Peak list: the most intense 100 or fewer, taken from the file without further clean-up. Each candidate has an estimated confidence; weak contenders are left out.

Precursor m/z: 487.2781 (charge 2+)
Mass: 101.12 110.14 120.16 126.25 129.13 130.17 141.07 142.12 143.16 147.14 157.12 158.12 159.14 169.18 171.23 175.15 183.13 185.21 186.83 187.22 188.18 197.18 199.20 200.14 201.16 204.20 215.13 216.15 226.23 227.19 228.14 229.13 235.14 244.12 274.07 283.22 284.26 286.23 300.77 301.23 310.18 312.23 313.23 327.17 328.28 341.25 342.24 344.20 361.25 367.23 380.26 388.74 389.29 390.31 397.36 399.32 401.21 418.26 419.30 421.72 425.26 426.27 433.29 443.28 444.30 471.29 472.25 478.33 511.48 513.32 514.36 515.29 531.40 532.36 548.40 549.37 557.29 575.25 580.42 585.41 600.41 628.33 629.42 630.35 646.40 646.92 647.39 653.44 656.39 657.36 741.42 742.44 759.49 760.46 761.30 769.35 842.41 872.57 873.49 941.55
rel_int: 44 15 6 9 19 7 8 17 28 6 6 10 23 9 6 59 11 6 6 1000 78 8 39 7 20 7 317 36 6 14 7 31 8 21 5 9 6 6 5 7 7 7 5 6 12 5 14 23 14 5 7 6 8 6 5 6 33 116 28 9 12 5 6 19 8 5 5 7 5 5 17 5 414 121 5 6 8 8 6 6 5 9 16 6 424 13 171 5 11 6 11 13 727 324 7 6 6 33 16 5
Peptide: TLIDLGWR
Confidence in the match: near certain, 99%
Other candidates: none close
Molecular formula: C45H72N12O12; Error: +2.4 ppm; Cleavages seen: 6 of 7; Protein: Uncharacterized protein (Nmar_0627, A9A394); Protein's organism: Nitrosopumilus maritimus
What each peak is: 159.14: W immonium; 175.15: y1; 187.22: a2; 215.13: b2; 344.20: y2-NH3; 401.21: y3-NH3; 418.26: y3; 419.30: y3 iso1; 531.40: y4; 532.36: y4 iso1; 646.40: y5; 759.49: y6; 760.46: y6 iso1; 872.57: y7; 873.49: y7 iso1

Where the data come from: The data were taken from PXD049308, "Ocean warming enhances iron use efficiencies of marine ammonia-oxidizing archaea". Organism: Nitrosopumilus maritimus SCM1. The study asks how growth temperature and iron availability interact to shape iron requirements and iron use efficiency in the marine ammonia-oxidizing archaeon Nitrosopumilus maritimus SCM1. Cultures were grown at 23, 27 and 32 °C under low-iron (250 nM) and high-iron (1.25 µM) conditions, and whole-cell proteomes were compared. The digesting enzyme was trypsin. Instrument for these spectra: Orbitrap Fusion. Fragment masses are of low resolution, good to about 0.5 m/z.